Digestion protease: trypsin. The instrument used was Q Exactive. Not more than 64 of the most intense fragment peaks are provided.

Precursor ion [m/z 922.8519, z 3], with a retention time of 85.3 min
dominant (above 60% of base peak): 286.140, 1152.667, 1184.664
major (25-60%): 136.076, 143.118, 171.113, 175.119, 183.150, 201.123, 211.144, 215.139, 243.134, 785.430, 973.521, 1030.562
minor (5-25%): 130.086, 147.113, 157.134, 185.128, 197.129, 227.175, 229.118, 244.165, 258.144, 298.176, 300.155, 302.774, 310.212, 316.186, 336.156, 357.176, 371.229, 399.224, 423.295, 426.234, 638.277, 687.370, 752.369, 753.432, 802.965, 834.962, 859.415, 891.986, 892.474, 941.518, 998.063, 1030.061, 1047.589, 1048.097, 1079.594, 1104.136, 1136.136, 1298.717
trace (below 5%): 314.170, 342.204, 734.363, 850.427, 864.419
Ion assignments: 175.119 -> y1, 785.430 -> y15^2, 834.962 -> y16^2, 891.986 -> y17^2, 973.521 -> y18^2, 1030.061 -> y19^2, 1079.594 -> y20^2, 1136.136 -> y21^2, 1184.664 -> y22^2, 1298.717 -> y24^2, 171.113 -> b2, 286.140 -> b3, 399.224 -> b4, 753.432 -> y15-CH4SO^2, 802.965 -> y16-CH4SO^2, 941.518 -> y18-CH4SO^2, 998.063 -> y19-CH4SO^2, 1047.589 -> y20-CH4SO^2, 1104.136 -> y21-CH4SO^2, 1152.667 -> y22-CH4SO^2, 143.118 -> a2, 258.144 -> a3, 371.229 -> a4, 183.150 -> int. IP-CO, 197.129 -> int. VP, 201.123 -> int. TV, 211.144 -> int. IP, 229.118 -> int. DI, 310.212 -> int. PIV, 423.295 -> int. IPIV, 136.076 -> imm Y, 1030.562 -> y19^2 isotope, 1048.097 -> y20-CH4SO^2 isotope
Top candidate: AVDIPIVLYNVPGRTGINM[Oxidation]LPATVAR
Probability correct: 90%
Mods: oxidation on M19 | Formula: C124H208N34O35S | Monoisotopic mass: 2765.5262 Da | Precursor mass error: +2.8 ppm | Intensity explained: 76% | Backbone bonds with an ion: 11 of 25 | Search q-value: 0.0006